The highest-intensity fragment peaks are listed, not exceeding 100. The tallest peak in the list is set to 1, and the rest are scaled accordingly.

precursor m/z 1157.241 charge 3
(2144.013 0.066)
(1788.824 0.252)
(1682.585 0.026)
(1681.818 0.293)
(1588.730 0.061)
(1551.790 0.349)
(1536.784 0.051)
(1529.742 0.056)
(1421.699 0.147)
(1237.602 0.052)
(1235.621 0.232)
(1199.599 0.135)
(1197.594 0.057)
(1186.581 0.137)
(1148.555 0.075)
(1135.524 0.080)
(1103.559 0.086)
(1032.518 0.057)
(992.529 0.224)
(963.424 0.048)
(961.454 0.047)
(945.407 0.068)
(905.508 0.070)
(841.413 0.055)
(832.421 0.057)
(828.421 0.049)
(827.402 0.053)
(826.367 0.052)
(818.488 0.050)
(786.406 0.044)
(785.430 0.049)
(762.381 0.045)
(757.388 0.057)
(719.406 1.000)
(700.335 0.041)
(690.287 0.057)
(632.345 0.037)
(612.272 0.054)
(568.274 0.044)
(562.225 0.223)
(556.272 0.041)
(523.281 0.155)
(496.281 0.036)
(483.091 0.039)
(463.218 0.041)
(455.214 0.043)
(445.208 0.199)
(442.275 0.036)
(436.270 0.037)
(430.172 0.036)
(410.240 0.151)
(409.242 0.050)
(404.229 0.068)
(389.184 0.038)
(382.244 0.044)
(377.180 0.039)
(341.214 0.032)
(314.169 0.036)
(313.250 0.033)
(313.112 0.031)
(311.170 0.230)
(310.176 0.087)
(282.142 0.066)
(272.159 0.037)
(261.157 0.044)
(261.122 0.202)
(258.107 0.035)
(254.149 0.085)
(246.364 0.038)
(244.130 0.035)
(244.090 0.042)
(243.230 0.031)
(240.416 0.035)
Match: FLGGGPVEAKQDFLEAEPYWDQSSVPVNVYK
Conf.: good, 90%
Modifications: none
Chemical formula: C161H233N37O49
Calculated mass: 3468.6878 Da
Backbone bonds with an ion: 13 of 30
Neutral mass: 3468.701 Da
Peak assignments: 244.090: int(QD), 254.149: int(GPV), 261.122: int(PY), 261.157: b2, 310.176: y2, 311.170: int(PVN), 314.169: int(LEA), 377.180: int(NVY), 409.242: y3, 410.240: int(VPVN), 430.172: int(WDQ), 523.281: y4, 562.225: int(PYWD), 690.287: int(PYWDQ), 719.406: y6, 757.388: b8, 828.421: b9, 841.413: y14++, 905.508: y8, 992.529: y9, 1103.559: y10-NH3, 1199.599: b12, 1235.621: y11, 1421.699: y12, 1681.818: y14

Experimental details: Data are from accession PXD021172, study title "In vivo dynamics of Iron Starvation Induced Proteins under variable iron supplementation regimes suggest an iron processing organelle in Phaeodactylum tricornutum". Sample organism: Phaeodactylum tricornutum. Recorded for this sample: material: cells. Proteolysis was carried out with trypsin. Instrument for these spectra: Q Exactive Plus.